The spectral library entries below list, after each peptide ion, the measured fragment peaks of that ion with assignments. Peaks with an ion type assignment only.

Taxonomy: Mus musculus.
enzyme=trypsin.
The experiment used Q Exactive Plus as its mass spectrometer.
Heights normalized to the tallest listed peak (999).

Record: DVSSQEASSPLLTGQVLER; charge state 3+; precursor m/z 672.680
157.061	46	internal SS-18
175.072	35	internal SS
175.119	352	y1
183.149	273	internal PL-28
186.087	59	internal GQ
187.107	649	a2
187.144	55	internal LT-28
211.143	218	internal PL
215.103	270	b2
215.140	154	internal LT
216.099	57	internal SQ
243.135	54	internal LE
258.109	78	internal QE
284.123	40	b3-18
285.156	46	internal GQV
304.162	53	y2
417.249	138	y3
516.315	158	y4
554.337	42	y10-18(2+)
563.341	154	y10(2+)
644.376	128	y5
646.276	41	b6
701.395	733	y6
717.306	39	b7
802.441	999	y7
897.521	51	y8-18
898.505	46	y8-17
915.526	394	y8
970.420	35	b10-18
1028.612	59	y9
1107.649	56	y10-18
1125.662	231	y10
1212.691	55	y11
1299.720	44	y12
Estimated probability: 0.99

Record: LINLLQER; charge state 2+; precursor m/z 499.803
84.045	31	imm(E-18)
86.097	999	imm(L/I)
87.055	31	imm(N)
101.071	31	imm(Q)
102.055	11	imm(E)
175.119	135	y1
199.180	533	a2
200.139	64	internal IN-28
227.175	122	b2
228.135	71	internal IN
304.160	25	y2
341.217	119	b3
415.192	26	y3-17
432.220	98	y3
545.302	186	y4
658.385	120	y5
755.399	67	y6-17
772.429	648	y6
Estimated probability: 0.99

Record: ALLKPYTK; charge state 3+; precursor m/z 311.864
70.066	68	imm(P)
74.061	15	y1(2+)
84.081	182	imm(K-17)
86.097	929	imm(L/I)
129.102	999	y1-18
130.086	17	y1-17
136.076	12	imm(Y)
147.112	59	y1
157.133	367	a2
185.128	50	b2
230.149	59	y2-18
248.160	190	y2
254.640	11	y4(2+)
310.176	11	y5-17(2+)
318.688	11	y5(2+)
362.169	75	internal PYT
375.234	338	y6(2+)
411.222	47	y3
490.264	43	y4-18
508.275	362	y4
618.358	27	y5-18
636.372	67	y5
749.461	13	y6
Estimated probability: 0.99